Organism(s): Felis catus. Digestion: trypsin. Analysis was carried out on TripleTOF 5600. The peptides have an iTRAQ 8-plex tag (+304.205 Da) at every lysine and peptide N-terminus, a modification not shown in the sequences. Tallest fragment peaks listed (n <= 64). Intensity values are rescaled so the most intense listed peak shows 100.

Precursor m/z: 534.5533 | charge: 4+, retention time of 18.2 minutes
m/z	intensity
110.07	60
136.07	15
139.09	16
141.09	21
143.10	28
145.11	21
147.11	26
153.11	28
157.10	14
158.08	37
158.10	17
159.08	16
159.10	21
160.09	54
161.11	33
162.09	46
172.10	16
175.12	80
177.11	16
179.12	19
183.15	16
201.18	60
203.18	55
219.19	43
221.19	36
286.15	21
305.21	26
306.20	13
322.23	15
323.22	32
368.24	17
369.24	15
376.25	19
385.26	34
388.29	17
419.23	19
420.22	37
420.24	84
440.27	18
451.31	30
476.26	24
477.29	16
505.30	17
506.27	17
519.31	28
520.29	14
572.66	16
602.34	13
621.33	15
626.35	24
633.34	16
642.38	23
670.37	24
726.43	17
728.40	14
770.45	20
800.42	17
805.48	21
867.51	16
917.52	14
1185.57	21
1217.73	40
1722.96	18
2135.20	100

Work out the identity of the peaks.
m/z 175.12: y1 +R
m/z 385.26: y3 +PL
m/z 642.38: y6 +ASV
m/z 770.45: y7 +Q
m/z 867.51: y8 +P
m/z 1217.73: y11 +PPR
m/z 572.66: y15+++
m/z 420.24: b1 +D
m/z 519.31: b2 +V
m/z 626.35: b8-NH3++
m/z 2135.20: precursor
m/z 305.21: tag ion

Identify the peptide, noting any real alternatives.
1. DVNERPPRPQASVPLR, 99%

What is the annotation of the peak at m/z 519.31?
m/z 519.31 corresponds to b2, i.e. the first 2 residues (DV), charge 1+.

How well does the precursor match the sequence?
Computed m/z 534.5551, giving -3.4 ppm error.